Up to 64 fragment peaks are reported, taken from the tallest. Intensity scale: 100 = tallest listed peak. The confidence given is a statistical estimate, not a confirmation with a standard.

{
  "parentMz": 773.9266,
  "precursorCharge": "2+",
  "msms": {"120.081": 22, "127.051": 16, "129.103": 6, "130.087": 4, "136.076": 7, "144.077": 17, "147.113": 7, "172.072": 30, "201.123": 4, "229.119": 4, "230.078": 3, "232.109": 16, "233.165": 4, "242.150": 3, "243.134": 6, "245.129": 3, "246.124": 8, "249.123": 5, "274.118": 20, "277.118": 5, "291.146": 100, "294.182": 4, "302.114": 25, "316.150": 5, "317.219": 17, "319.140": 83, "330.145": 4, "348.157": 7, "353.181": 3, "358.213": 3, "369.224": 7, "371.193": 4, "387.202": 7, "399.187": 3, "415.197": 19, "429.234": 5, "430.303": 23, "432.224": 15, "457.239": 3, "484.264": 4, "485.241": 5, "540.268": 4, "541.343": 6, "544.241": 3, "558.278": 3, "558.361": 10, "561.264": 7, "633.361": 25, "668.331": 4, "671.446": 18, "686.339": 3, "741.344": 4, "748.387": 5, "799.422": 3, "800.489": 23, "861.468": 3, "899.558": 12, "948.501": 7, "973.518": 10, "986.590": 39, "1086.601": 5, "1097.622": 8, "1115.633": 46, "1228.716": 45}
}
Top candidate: (cam)-NFLESVELQIGLK
Estimated probability: 0.60
Not ruled out: something unlisted [0.40]
Precursor neutral mass: 1545.839 Da
What each peak is: 120.081 Imm-F; 129.103 y1-18; 130.087 y1-17; 144.077 a1; 147.113 y1; 172.072 b1; 201.123 internal VE-28; 229.119 internal VE; 242.150 internal LQ; 243.134 internal LE; 291.146 a2; 302.114 b2-17; 316.150 internal ESV; 317.219 y3; 319.140 b2; 353.181 internal ELQ-18; 371.193 internal ELQ; 415.197 b3-17; 429.234 internal LESV; 430.303 y4; 432.224 b3; 544.241 b4-17; 558.361 y5; 561.264 b4; 671.446 y6; 800.489 y7; 899.558 y8; 986.590 y9; 1097.622 y10-18; 1115.633 y10; 1228.716 y11

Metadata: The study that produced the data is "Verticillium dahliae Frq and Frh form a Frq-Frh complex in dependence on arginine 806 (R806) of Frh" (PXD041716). The sample was obtained from Verticillium dahliae JR2. The sample: strain: JR2; material: mycelium; medium: simulated xylem medium; time: 2 days; extract: GFP pull-down eluate. For digestion, trypsin was used. The data come from Q Exactive HF. Multiply charged fragments may be listed at their singly charged m/z, since the data were charge-deconvoluted.